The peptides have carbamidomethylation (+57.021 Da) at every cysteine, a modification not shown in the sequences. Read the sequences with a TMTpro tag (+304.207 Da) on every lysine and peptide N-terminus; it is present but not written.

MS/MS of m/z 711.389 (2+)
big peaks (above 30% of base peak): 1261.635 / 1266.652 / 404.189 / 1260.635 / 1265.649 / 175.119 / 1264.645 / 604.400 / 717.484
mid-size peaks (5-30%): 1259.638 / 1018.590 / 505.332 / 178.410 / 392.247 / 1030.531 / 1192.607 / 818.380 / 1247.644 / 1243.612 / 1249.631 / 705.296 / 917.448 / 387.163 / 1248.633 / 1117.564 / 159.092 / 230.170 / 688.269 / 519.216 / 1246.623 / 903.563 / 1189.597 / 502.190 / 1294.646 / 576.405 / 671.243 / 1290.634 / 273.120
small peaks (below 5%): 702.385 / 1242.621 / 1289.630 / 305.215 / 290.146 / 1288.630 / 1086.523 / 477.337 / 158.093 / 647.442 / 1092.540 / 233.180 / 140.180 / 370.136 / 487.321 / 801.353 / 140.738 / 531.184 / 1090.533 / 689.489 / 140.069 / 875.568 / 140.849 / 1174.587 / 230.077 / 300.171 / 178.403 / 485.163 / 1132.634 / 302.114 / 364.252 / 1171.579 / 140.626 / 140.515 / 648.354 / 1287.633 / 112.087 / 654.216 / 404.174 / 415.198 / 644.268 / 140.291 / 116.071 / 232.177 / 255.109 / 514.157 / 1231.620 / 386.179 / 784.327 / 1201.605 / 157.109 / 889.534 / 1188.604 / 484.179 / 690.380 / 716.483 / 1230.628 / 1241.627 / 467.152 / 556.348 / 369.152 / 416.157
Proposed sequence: SLVIWDNDR, probability 0.99
Modifications: only the fixed ones
Theoretical neutral mass: 1420.7635 Da
Explained intensity: 42%
Backbone bonds with an ion: 8 of 8
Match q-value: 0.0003
From protein: Retinoid-binding protein 7 (RBP7, Q96R05)
Residues: 85-93
Taxon: Homo sapiens
Precursor neutral mass: 1420.763 Da
Peaks accounted for:
| m/z | ion |
|---|---|
| 175.119 | y1 +R |
| 290.146 | y2 +D |
| 404.189 | y3 +N |
| 519.216 | y4 +D |
| 705.296 | y5 +W |
| 818.380 | y6 +I |
| 917.448 | y7 +V |
| 1030.531 | y8 +L |
| 392.247 | b1 +S |
| 505.332 | b2 +L |
| 604.400 | b3 +V |
| 717.484 | b4 +I |
| 903.563 | b5 +W |
| 1018.590 | b6 +D |
| 1132.634 | b7 +N |
| 157.109 | y1-H2O |
| 158.093 | y1-NH3 |
| 273.120 | y2-NH3 |
| 386.179 | y3-H2O |
| 387.163 | y3-NH3 |
| 502.190 | y4-NH3 |
| 688.269 | y5-NH3 |
| 801.353 | y6-NH3 |
| 487.321 | b2-H2O |
| 1230.628 | b8-NH3 |
| 364.252 | a1 |
| 477.337 | a2 |
| 576.405 | a3 |
| 689.489 | a4 |
| 875.568 | a5 |
| 702.385 | p-H2O(2+) |
| 230.077 | internal-DN |
| 300.171 | internal-IW |
| 302.114 | internal-WD |
| 415.198 | internal-IWD |
| 416.157 | internal-WDN |
| 531.184 | internal-WDND |
| 112.087 | imm. R-NH3 |
| 159.092 | imm. W |
| 305.215 | intact tag |

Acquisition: This one is from Homo sapiens. Sample details: strain: HCT116; material: cell lysate; extract: soluble fraction after 48-58 °C heat gradient; multiplexed treatments: water control, O-acetyl-ADP-ribose, ADP-ribose, nicotinamide, NAD, AMP (1 mM each). Proteins were digested with trypsin. The instrument in this experiment was Orbitrap Fusion Lumos; ions were fragmented by HCD.